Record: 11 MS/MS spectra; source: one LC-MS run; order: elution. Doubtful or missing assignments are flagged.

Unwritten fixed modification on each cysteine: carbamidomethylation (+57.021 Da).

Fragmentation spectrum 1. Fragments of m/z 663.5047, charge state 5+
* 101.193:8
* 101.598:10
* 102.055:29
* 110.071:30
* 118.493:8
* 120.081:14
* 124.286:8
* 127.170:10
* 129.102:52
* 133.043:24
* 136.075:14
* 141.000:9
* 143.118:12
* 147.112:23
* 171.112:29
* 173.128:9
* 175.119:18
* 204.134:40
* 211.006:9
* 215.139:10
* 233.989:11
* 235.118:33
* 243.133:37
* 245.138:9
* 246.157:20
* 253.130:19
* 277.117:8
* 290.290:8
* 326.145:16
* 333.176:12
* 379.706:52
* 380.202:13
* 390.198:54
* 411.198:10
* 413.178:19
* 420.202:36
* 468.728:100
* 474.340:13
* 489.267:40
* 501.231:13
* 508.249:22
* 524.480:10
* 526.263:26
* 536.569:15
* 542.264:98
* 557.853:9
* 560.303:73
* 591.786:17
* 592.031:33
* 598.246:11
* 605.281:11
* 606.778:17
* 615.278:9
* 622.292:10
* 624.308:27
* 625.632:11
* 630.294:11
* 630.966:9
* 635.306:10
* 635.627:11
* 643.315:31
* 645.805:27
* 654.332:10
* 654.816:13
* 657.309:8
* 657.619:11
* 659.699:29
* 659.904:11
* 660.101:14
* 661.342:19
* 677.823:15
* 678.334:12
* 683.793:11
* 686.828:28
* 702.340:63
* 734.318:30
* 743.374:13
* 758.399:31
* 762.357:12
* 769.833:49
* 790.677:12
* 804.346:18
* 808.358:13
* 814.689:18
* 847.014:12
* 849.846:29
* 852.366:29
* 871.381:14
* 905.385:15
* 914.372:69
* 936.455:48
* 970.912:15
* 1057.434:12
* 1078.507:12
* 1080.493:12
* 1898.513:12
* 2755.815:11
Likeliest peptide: TSHSLPAEDREEDACELGDKEANPTAVGEGK with an M+1 precursor
Estimated confidence: almost certain
Alternatives: n/a
Ions assigned: {"y1+": 147.112, "y2+": 204.134, "y3+": 333.176, "y4+": 390.198, "y5+": 489.267, "y5++": 245.138, "y6+": 560.303, "y7+": 661.342, "y8+": 758.399, "y8++": 379.706, "y14++": 686.828, "y15++": 743.374, "b3+": 326.145, "b4+": 413.178, "b5+": 526.263, "b13++": 734.318, "b14++": 769.833, "b15++": 849.846, "b16++": 914.372, "b17++": 970.912, "b21+++": 790.677, "b23+++": 852.366, "y1-H2O+": 129.102, "y14-H2O++": 677.823, "y14-NH3++": 678.334, "b5-H2O+": 508.249, "b16-H2O++": 905.385, "prec-H2O^5": 659.699, "prec-NH3^5": 659.904, "E immonium": 102.055, "H immonium": 110.071, "C(cam) immonium": 133.043, "prec-NH3^5 M+1": 660.101}

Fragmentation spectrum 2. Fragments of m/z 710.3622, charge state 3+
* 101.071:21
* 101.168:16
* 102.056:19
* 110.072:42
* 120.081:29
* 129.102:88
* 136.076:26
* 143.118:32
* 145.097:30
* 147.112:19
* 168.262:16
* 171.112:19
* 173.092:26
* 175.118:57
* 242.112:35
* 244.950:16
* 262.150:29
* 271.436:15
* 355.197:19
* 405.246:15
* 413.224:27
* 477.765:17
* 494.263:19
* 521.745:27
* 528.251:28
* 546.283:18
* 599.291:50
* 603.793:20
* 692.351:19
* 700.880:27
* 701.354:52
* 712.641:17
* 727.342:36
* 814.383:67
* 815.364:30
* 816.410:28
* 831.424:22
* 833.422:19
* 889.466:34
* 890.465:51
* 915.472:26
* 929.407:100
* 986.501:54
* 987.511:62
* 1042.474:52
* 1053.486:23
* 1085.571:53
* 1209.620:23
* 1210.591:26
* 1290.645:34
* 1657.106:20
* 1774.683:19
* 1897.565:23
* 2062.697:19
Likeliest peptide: ATSIEKGEVAVLDSQADTHR with an M+2 precursor
Estimated confidence: almost certain
Alternatives: n/a
Ions assigned: {"y1+": 175.118, "y3+": 413.224, "y4+": 528.251, "y5+": 599.291, "y6+": 727.342, "y7+": 814.383, "y8+": 929.407, "y9+": 1042.474, "y9++": 521.745, "b2+": 173.092, "b8+": 816.410, "b9+": 915.472, "b10+": 986.501, "b11+": 1085.571, "b14++": 700.880, "b3-H2O+": 242.112, "b4-H2O+": 355.197, "b14-NH3++": 692.351, "a2+": 145.097, "internal-VA-CO": 143.118, "internal-VA": 171.112, "Q immonium": 101.071, "E immonium": 102.056, "H immonium": 110.072, "b10+ M+1": 987.511}

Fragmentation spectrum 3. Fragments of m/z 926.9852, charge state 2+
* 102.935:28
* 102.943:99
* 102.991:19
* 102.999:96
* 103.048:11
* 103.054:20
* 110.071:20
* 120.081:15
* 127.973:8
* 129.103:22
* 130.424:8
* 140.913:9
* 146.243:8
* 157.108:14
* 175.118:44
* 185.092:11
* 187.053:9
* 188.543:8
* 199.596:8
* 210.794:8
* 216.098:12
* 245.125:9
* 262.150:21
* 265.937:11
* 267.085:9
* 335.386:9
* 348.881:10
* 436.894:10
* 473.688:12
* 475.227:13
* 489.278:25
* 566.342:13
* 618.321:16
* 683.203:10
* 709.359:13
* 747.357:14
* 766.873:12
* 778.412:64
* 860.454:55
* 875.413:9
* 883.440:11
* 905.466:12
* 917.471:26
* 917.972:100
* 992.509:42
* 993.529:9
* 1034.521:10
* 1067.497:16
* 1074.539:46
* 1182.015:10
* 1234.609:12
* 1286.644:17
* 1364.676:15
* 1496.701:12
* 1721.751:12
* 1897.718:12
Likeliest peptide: RAQPLPDVDLEEVQSR with an M+1 precursor
Estimated confidence: almost certain
Alternatives: n/a
Ions assigned: {"y1+": 175.118, "y2+": 262.150, "y4+": 489.278, "y5+": 618.321, "y6+": 747.357, "y7+": 860.454, "y9+": 1074.539, "y11+": 1286.644, "b5+": 566.342, "b7+": 778.412, "b9+": 992.509, "y1-H2O+": 157.108, "y2-NH3+": 245.125, "prec-H2O++": 917.471, "prec-NH3++": 917.972, "internal-QS": 216.098}

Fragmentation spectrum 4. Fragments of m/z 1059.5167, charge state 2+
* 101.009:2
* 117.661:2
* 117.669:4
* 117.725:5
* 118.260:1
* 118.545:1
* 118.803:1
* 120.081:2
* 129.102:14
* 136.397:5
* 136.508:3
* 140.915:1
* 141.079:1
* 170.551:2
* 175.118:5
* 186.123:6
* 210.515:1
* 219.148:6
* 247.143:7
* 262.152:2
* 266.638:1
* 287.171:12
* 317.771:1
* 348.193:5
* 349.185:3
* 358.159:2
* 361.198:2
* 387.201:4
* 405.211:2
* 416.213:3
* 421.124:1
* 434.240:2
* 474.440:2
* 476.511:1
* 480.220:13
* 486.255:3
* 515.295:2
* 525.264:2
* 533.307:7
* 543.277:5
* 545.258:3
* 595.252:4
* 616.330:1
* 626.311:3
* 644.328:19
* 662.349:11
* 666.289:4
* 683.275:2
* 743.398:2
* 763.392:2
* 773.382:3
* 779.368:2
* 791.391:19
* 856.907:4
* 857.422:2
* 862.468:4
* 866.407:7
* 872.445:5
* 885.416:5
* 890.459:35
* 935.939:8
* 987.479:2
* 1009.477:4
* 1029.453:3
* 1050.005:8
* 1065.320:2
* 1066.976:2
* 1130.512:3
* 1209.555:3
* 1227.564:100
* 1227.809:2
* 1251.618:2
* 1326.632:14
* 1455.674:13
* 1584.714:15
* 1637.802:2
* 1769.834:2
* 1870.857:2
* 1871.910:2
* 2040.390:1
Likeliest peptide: VFTGKEEVPTYSLADMSSR with an M+1 precursor
Estimated confidence: almost certain
Alternatives: n/a
From protein: phenylalanine--tRNA ligase (AXG93_3340s1210, A0A176VSH9) | Taxon: Marchantia polymorpha
Ions assigned: {"y1+": 175.118, "y2+": 262.152, "y3+": 349.185, "y4+": 480.220, "y5+": 595.252, "y6+": 666.289, "y7+": 779.368, "y8+": 866.407, "y9+": 1029.453, "y10+": 1130.512, "y11+": 1227.564, "y12+": 1326.632, "y13+": 1455.674, "y14+": 1584.714, "y15++": 856.907, "y16+": 1769.834, "y16++": 885.416, "y17++": 935.939, "y18++": 1009.477, "b2+": 247.143, "b3+": 348.193, "b4+": 405.211, "b5+": 533.307, "b6+": 662.349, "b7+": 791.391, "b8+": 890.459, "b11+": 1251.618, "b11++": 626.311, "b15+": 1637.802, "y11-H2O+": 1209.555, "b4-H2O+": 387.201, "b5-H2O+": 515.295, "b7-H2O+": 773.382, "b8-H2O+": 872.445, "a2+": 219.148, "a7+": 763.392, "a8+": 862.468, "prec-H2O++": 1050.005, "internal-GK": 186.123, "internal-TGK": 287.171, "internal-EEV": 358.159, "internal-TGKE": 416.213, "internal-FTGK": 434.240, "internal-KEEV": 486.255, "F immonium": 120.081}

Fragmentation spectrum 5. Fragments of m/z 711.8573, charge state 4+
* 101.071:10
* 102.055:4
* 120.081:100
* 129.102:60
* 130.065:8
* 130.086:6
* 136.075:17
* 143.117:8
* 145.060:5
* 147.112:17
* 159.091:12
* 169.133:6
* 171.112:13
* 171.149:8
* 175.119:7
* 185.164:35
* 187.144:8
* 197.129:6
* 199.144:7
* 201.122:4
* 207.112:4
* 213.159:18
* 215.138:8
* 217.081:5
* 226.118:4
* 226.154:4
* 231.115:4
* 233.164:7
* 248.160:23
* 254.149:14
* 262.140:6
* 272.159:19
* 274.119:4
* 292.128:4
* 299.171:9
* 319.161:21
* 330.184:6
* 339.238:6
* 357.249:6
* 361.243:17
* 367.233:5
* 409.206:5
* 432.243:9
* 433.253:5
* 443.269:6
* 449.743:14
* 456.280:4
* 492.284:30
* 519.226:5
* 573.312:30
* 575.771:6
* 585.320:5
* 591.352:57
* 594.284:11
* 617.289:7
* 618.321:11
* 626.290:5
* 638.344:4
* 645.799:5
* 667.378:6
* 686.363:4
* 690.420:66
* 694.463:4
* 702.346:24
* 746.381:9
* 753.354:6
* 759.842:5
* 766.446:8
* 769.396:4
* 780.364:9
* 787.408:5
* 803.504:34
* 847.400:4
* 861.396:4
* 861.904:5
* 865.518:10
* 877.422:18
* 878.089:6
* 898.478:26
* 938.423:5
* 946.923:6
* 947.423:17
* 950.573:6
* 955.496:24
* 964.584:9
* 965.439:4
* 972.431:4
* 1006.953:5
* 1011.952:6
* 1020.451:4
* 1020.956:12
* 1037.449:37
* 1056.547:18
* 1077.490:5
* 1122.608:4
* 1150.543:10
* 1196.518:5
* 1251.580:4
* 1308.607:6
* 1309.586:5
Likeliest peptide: VLKDETTM[Oxidation]DDNKVSEN[Deamidated]GFLVVMLTK with an M+1 precursor
Estimated confidence: highly likely
Alternatives: n/a
Ions assigned: {"y1+": 147.112, "y2+": 248.160, "y3+": 361.243, "y4+": 492.284, "y5+": 591.352, "y6+": 690.420, "y7+": 803.504, "y8+": 950.573, "y10+": 1122.608, "b2+": 213.159, "b4+": 456.280, "b5+": 585.320, "b6+": 686.363, "b13++": 753.354, "b15++": 861.396, "b17++": 947.423, "b18++": 1020.956, "b19++": 1077.490, "y1-H2O+": 129.102, "y1-NH3+": 130.086, "b17-H2O++": 938.423, "b18-H2O++": 1011.952, "a2+": 185.164, "internal-VV-CO": 171.149, "internal-LT-CO": 187.144, "internal-LT-H2O": 197.129, "internal-VV": 199.144, "internal-LT": 215.138, "internal-SE": 217.081, "internal-VM": 231.115, "internal-VVM": 330.184, "internal-LVVM": 443.269, "E immonium": 102.055, "F immonium": 120.081, "b15++ M+1": 861.904}

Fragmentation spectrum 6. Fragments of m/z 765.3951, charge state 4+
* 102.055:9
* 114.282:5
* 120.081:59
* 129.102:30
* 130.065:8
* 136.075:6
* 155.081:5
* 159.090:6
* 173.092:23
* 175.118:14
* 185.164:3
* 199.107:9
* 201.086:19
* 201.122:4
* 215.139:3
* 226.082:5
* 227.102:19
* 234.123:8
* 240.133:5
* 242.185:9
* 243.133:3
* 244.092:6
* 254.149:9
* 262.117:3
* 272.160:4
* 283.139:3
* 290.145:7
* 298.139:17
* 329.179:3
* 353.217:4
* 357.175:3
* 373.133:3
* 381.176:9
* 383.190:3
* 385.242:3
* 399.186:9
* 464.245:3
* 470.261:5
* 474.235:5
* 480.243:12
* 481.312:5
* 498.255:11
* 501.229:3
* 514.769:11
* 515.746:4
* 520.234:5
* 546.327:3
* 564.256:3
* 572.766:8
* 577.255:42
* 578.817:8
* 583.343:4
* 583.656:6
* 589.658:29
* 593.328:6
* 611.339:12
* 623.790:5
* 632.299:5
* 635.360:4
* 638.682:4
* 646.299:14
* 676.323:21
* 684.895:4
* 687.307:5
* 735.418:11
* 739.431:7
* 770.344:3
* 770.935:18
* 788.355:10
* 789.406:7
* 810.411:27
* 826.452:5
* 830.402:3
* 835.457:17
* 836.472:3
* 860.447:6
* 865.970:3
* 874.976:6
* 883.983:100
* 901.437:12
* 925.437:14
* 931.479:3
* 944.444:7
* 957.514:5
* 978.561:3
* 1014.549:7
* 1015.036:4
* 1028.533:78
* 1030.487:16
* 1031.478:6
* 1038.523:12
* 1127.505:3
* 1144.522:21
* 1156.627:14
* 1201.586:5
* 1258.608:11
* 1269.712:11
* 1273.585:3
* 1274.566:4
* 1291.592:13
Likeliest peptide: AEGDKWTLENFPEATVLKPAALVGTEDR with an M+1 precursor
Estimated confidence: almost certain
Alternatives: n/a
From protein: NAD-dependent epimerase/dehydratase domain-containing protein (AXG93_392s1180, A0A176WRN6) | Taxon: Marchantia polymorpha
Ions assigned: {"y1+": 175.118, "y2+": 290.145, "y4+": 520.234, "y5+": 577.255, "y6+": 676.323, "y7+": 789.406, "y8+": 860.447, "y9+": 931.479, "y10+": 1028.533, "y10++": 514.769, "y11+": 1156.627, "y11++": 578.817, "y12+": 1269.712, "y12++": 635.360, "y13++": 684.895, "y14++": 735.418, "y15++": 770.935, "y16++": 835.457, "y17++": 883.983, "y17+++": 589.658, "y18++": 957.514, "y18+++": 638.682, "b2+": 201.086, "b4+": 373.133, "b5+": 501.229, "b6+": 687.307, "b7+": 788.355, "b8+": 901.437, "b9+": 1030.487, "b9++": 515.746, "b10+": 1144.522, "b10++": 572.766, "b11+": 1291.592, "b11++": 646.299, "y16-H2O++": 826.452, "y17-H2O++": 874.976, "b7-H2O+": 770.344, "b10-NH3+": 1127.505, "b10-NH3++": 564.256, "b11-H2O+": 1273.585, "b11-NH3+": 1274.566, "a2+": 173.092, "internal-PE-CO": 199.107, "internal-TV": 201.122, "internal-TL": 215.139, "internal-EN-H2O": 226.082, "internal-PE": 227.102, "internal-NF-CO": 234.123, "internal-PAA": 240.133, "internal-LK": 242.185, "internal-LE": 243.133, "internal-EN": 244.092, "internal-ATV-H2O": 254.149, "internal-NF": 262.117, "internal-ATV": 272.160, "internal-PEA": 298.139, "internal-PAAL": 353.217, "internal-LEN": 357.175, "internal-ATVL": 385.242, "internal-PEAT": 399.186, "internal-PEATV": 498.255, "internal-PEATVL": 611.339, "E immonium": 102.055, "F immonium": 120.081, "W immonium": 159.090}

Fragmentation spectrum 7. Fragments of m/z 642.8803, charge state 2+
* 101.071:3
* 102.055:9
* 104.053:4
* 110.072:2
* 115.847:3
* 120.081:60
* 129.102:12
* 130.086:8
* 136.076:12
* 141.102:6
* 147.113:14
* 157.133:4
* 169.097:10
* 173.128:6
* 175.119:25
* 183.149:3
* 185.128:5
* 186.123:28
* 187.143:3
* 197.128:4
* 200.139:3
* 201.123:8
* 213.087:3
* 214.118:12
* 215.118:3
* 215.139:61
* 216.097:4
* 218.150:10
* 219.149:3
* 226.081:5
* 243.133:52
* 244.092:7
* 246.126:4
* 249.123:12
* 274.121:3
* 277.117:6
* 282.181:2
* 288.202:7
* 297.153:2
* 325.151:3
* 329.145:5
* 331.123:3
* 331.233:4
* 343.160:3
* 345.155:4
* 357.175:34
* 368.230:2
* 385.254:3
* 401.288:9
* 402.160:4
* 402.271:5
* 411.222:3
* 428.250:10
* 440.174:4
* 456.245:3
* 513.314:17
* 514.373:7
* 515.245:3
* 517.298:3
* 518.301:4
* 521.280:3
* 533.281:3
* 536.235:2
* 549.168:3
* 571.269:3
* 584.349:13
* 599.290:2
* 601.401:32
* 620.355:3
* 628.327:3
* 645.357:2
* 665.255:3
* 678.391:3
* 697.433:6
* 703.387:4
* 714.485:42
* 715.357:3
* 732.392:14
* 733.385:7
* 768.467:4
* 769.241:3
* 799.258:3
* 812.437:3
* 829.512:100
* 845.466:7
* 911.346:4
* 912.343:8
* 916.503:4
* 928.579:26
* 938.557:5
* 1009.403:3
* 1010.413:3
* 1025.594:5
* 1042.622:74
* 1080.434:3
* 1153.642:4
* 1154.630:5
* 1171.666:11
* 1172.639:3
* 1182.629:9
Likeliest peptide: LENVDLSLLLR
Estimated confidence: almost certain
Alternatives: n/a
Precursor error: +0.9 ppm | From protein: glutamate synthase (NADH) (Mp_1g25420, A0AAF6AU64) | Taxon: Marchantia polymorpha
Ions assigned: {"y1+": 175.119, "y2+": 288.202, "y3+": 401.288, "y4+": 514.373, "y5+": 601.401, "y6+": 714.485, "y7+": 829.512, "y8+": 928.579, "y9+": 1042.622, "y10+": 1171.666, "b2+": 243.133, "b3+": 357.175, "b4+": 456.245, "b5+": 571.269, "y9-NH3+": 1025.594, "y10-NH3+": 1154.630, "a2+": 215.139, "a4+": 428.250, "internal-LS-CO": 173.128, "internal-NV-CO": 186.123, "internal-LS": 201.123, "internal-NV": 214.118, "internal-EN-CO": 216.097, "internal-EN-H2O": 226.081, "internal-EN": 244.092, "internal-ENV-H2O": 325.151, "internal-NVD": 329.145, "internal-ENV": 343.160, "E immonium": 102.055}

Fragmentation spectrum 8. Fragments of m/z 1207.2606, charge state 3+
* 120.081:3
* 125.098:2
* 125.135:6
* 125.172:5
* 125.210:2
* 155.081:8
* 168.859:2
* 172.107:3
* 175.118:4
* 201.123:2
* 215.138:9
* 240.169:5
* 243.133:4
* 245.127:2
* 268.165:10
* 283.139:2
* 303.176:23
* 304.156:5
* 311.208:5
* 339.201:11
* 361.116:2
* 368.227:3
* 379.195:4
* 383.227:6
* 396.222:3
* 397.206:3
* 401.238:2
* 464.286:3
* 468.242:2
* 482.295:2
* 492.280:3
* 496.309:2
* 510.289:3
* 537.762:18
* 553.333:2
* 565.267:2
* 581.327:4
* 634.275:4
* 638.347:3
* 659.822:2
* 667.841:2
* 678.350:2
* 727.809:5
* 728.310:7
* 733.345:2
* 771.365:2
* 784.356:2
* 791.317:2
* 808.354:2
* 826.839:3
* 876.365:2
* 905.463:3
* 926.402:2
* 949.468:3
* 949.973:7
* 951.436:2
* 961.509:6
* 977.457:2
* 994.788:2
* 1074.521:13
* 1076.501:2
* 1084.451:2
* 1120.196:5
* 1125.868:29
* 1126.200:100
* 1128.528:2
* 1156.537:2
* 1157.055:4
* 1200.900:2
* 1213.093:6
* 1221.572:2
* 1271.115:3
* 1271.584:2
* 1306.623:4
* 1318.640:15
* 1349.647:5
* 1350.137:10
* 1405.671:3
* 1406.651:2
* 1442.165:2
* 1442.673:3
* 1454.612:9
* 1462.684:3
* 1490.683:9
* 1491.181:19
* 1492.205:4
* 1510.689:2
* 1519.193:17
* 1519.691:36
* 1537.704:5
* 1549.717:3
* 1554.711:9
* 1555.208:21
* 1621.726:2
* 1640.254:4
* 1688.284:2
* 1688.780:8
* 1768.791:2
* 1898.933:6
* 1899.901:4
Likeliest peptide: ELPGLAGPGQSADLGGRPLTYLPGSEFENEFDQR with an M+2 precursor
Estimated confidence: about even
Alternatives: ELPGLAGPGQ[Deamidated]SADLGGRPLTYLPGSEFENEFDQR with an M+1 precursor - about even
Either deamidation, or the instrument picked a heavier isotope.
From protein: Uncharacterized protein (AXG93_885s1090, A0A176WCY1) | Taxon: Marchantia polymorpha
Ions assigned under the best match: {"y1+": 175.118, "y2+": 303.176, "y4+": 565.267, "y4++": 283.139, "y6+": 808.354, "y8+": 1084.451, "y12+": 1454.612, "y12++": 727.809, "y13++": 784.356, "y20++": 1156.537, "y21++": 1213.093, "y24++": 1349.647, "y26++": 1442.165, "y27++": 1490.683, "y28++": 1519.193, "y29++": 1554.711, "y32++": 1688.284, "y32+++": 1125.868, "b2+": 243.133, "b4+": 397.206, "b5+": 510.289, "b6+": 581.327, "b7+": 638.347, "b28++": 1405.671, "y6-NH3+": 791.317, "y13-H2O+": 1549.717, "y28-NH3++": 1510.689, "b4-H2O+": 379.195, "b5-H2O+": 492.280, "a2+": 215.138, "a5+": 482.295, "a6+": 553.333, "prec-NH3+++": 1200.900, "internal-LPG": 268.165, "internal-PGLA": 339.201, "internal-PGLAG": 396.222, "F immonium": 120.081, "y12++ M+1": 728.310, "y32+++ M+1": 1126.200, "y26++ M+1": 1442.673, "y27++ M+1": 1491.181, "y28++ M+1": 1519.691, "y29++ M+1": 1555.208, "y32++ M+1": 1688.780}

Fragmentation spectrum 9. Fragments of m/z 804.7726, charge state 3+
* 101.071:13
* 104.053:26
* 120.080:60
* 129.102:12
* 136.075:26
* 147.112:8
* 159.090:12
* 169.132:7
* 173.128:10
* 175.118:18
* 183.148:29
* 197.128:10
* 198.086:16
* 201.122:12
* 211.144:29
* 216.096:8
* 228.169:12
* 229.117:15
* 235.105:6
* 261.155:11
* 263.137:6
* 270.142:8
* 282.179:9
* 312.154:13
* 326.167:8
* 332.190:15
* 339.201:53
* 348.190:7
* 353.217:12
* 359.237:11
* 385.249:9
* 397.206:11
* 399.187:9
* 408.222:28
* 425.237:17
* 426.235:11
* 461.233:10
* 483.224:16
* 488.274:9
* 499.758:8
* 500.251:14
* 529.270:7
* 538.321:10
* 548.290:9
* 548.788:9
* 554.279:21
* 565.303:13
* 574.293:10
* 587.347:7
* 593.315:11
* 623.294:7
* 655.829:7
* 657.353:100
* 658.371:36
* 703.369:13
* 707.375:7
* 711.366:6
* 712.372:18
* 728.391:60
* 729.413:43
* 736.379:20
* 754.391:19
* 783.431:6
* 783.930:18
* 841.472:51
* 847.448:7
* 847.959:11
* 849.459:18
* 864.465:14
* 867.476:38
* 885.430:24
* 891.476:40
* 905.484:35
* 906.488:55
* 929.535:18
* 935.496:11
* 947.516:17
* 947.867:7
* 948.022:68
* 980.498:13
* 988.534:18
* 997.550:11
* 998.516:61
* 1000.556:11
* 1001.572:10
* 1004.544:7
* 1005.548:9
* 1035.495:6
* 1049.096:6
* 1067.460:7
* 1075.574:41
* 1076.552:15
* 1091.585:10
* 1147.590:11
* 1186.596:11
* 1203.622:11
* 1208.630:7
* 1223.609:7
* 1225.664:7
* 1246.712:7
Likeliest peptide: IPVDLESIMPLQSFLAPVEANK with an M+1 precursor
Estimated confidence: almost certain
Alternatives: n/a
From protein: Sec23/Sec24 trunk domain-containing protein (AXG93_4601s1180, A0A176VYY2) | Taxon: Marchantia polymorpha
Ions assigned: {"y1+": 147.112, "y2+": 261.155, "y3+": 332.190, "y4+": 461.233, "y6+": 657.353, "y7+": 728.391, "y8+": 841.472, "y9+": 988.534, "y10+": 1075.574, "y11+": 1203.622, "b2+": 211.144, "b4+": 425.237, "b5+": 538.321, "b7+": 754.391, "b8+": 867.476, "b9+": 998.516, "y1-H2O+": 129.102, "y7-NH3+": 711.366, "y11-NH3+": 1186.596, "y11-H2O++": 593.315, "b7-H2O+": 736.379, "b8-H2O+": 849.459, "b9-H2O+": 980.498, "a2+": 183.148, "internal-LAP": 282.179, "internal-PVD": 312.154, "internal-PVE": 326.167, "internal-PLQ": 339.201, "internal-SFL": 348.190, "internal-APVE": 397.206, "internal-PLQS": 426.235, "internal-PVDLE": 554.279, "Q immonium": 101.071, "M immonium": 104.053, "F immonium": 120.080, "y7-NH3+ M+1": 712.372}

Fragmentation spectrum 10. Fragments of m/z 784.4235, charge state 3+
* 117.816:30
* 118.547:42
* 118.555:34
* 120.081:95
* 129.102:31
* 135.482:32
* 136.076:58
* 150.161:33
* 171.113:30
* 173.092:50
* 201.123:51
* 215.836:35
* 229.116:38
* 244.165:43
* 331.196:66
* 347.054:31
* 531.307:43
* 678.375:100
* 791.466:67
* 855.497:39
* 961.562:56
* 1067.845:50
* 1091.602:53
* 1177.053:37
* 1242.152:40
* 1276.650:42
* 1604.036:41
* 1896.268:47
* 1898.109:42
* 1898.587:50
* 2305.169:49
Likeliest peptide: TASLFGLLEAAADEGLLFVTSPK with an M+1 precursor
Estimated confidence: highly likely
Alternatives: n/a
From protein: Lipoyl-binding domain-containing protein (AXG93_2210s1080, A0A176VWN7) | Taxon: Marchantia polymorpha
Ions assigned: {"y2+": 244.165, "y3+": 331.196, "y5+": 531.307, "y6+": 678.375, "y7+": 791.466, "y9+": 961.562, "b2+": 173.092, "y1-H2O+": 129.102, "F immonium": 120.081}

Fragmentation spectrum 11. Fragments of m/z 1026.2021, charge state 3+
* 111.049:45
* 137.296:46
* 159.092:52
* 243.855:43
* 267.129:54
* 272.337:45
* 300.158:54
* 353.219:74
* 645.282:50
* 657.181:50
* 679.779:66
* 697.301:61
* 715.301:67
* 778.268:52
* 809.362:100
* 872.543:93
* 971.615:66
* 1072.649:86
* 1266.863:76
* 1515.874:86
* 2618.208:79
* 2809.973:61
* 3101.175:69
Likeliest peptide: YM[Oxidation]QQHDEVELSALGMAIATVVTVAEILK with an M+1 precursor
Estimated confidence: about even
Alternatives: YMQQH[Oxidation]DEVELSALGMAIATVVTVAEILK with an M+1 precursor - less likely
The doubt is over which residue is modified.
Ions assigned under the best match: {"y8+": 872.543, "y9+": 971.615, "y10+": 1072.649, "y15+": 1515.874, "b10++": 645.282, "b14++": 809.362, "b11-H2O++": 679.779, "b12-H2O++": 715.301}

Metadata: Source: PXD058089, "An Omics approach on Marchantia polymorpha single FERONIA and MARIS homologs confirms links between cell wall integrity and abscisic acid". Derived from Marchantia polymorpha. Conditions of this sample: run type: fraction series; material: thallus with rhizoids; pooled conditions: Tak-1, Tak-2, Mpfer-1, Mpmri-1; extract: strong cation exchange fractionation; fraction: SCX fraction 8. The digest was prepared with trypsin. The peptide ions were fragmented by HCD; the mass spectrometer was Q Exactive Plus.